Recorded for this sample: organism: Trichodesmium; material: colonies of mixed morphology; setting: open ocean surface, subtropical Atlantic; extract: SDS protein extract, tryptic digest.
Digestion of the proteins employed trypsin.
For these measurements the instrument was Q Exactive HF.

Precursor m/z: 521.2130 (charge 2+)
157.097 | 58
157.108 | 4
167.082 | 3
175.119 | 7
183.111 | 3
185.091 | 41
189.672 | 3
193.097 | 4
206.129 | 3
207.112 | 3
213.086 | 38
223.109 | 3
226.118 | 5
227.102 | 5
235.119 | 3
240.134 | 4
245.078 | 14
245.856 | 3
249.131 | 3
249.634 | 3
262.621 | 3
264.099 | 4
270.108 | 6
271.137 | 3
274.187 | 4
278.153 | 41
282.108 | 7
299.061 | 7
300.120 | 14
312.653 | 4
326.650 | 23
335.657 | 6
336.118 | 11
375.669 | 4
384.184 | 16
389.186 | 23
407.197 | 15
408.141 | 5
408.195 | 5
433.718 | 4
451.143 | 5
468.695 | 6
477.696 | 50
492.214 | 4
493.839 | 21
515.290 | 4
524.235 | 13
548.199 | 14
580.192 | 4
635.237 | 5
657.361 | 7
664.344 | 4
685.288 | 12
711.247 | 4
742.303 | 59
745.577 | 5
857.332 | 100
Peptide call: AP[+15.9949]DGYDEMK (weak)
Peak annotations: 278.153 y2 | 407.197 y3 | 685.288 y5 | 742.303 y6 | 857.332 y7 | 185.091 b2 | 300.120 b3 | 635.237 b6 | 389.186 y3-H2O | 167.082 b2-H2O | 282.108 b3-H2O | 157.097 a2 | 245.078 DE internal | 336.118 DGY internal | 408.141 YDE internal | 451.143 DGYD internal